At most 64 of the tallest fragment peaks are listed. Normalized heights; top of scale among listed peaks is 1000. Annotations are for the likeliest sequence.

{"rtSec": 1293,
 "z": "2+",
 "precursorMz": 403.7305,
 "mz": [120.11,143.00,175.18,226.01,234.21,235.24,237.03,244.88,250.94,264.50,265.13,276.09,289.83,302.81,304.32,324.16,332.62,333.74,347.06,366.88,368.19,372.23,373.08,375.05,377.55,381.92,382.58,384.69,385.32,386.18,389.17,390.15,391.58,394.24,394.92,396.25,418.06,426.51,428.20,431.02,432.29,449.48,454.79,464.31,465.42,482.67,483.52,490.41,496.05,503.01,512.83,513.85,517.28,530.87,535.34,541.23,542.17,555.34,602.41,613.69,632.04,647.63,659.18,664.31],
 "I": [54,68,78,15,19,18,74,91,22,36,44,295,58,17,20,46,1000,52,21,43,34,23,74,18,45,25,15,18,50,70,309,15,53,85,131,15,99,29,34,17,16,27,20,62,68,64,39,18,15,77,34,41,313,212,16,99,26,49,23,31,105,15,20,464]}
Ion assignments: y1 175.18, y2 276.09, y3 389.17, y4 517.28, y5 664.31, y5++ 332.62, b2 143.00, b4 418.06, b6 632.04, y3-NH3 372.23, p-H2O++ 394.92, F immonium 120.11, y3 isotope 390.15
Best hit: AAFQITR, 99%
Mods: none; Elemental formula: C36H59N11O10; Mass error: +2.2 ppm; Matched intensity: 58%; Backbone bonds with an ion: 5 of 6; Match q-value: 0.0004; Species: Trichococcus patagoniensis; Precursor neutral mass: 805.446 Da; Order not fixed by the main ion series: none

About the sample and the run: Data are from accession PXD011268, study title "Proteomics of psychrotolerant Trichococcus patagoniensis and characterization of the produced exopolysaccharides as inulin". Source species: Trichococcus patagoniensis. Sample details: strain: DSM 18806T; material: cells; treatment: growth at 30 °C; extract: French press lysate, in-gel tryptic digest; fraction: gel slice c. Digest: trypsin. Fragment spectra were generated by CID and measured on LTQ Orbitrap. Low-resolution MS/MS; allow 0.5 m/z on fragment masses.